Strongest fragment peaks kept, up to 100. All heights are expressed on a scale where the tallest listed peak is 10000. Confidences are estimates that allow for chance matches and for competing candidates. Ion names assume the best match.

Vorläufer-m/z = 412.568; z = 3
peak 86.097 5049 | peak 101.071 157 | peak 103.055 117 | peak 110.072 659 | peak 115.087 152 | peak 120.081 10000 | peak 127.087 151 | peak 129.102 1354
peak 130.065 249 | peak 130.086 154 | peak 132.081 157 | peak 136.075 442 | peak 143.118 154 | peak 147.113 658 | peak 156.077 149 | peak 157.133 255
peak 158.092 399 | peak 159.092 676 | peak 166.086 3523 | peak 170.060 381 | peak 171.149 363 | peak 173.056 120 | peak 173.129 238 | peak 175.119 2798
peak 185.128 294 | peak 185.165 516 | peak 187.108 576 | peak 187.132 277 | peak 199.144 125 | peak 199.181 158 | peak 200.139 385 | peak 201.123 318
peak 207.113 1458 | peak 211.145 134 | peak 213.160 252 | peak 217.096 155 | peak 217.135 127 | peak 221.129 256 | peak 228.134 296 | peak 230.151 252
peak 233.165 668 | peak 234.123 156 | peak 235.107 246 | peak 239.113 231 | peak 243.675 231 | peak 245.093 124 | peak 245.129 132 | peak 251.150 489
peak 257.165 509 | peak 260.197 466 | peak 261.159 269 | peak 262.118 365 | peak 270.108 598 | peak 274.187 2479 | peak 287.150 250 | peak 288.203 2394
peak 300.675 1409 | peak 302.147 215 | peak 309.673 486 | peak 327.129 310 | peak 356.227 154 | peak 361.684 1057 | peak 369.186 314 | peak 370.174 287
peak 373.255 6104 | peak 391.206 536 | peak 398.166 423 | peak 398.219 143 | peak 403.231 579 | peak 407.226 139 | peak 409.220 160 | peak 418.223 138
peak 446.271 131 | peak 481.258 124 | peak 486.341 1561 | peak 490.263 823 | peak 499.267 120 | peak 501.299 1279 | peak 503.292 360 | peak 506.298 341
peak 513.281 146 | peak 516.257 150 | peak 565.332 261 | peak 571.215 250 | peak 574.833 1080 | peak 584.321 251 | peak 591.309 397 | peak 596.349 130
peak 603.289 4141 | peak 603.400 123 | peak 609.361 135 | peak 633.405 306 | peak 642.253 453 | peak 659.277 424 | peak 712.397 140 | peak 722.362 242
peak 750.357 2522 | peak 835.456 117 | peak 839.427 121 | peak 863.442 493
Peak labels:
- y1 +R, 175.119
- y2 +V, 274.187
- y3 +V, 373.255
- y3(2+), 187.132
- y4 +L, 486.341
- y4(2+), 243.675
- y5 +F, 633.405
- y8(2+) +RPD, 501.299
- y9(2+) +F, 574.833
- b2 +SF, 235.107
- b3 +R, 391.206
- b5 +PD, 603.289
- b5(2+), 302.147
- b6 +F, 750.357
- b7 +L, 863.442
- y1-NH3, 158.092
- y2-NH3, 257.165
- y3-NH3, 356.227
- b2-H2O, 217.096
- a2, 207.113
- a6, 722.362
- internal VV-CO, 171.149
- internal LV-CO, 185.165
- internal VV, 199.144
- internal LV, 213.160
- internal FL-CO, 233.165
- internal FL, 261.159
- internal RPD, 369.186
- internal FRPD, 516.257
- imm. L/I, 86.097
- imm. F, 120.081
Possible identities:
1. SFRPDFLVVR, high, 99%
Modifications: none; Monoisotopic mass: 1234.6822 Da; Explained intensity: 62%; Backbone bonds with an ion: 8 of 9; Protein: ATP-grasp domain-containing protein (PSYICH_LOCUS14404, A0A9P0GM85); Neutral mass: 1234.682 Da; Residues the ladder does not order: P4-D5

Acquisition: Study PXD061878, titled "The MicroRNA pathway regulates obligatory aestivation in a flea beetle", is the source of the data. Sampled organism(s): Psylliodes chrysocephalus. Experimental condition: material: whole body, adult females (pool of 4). The peptides come from proteins digested with trypsin. Spectra from Q Exactive, fragmentation method HCD.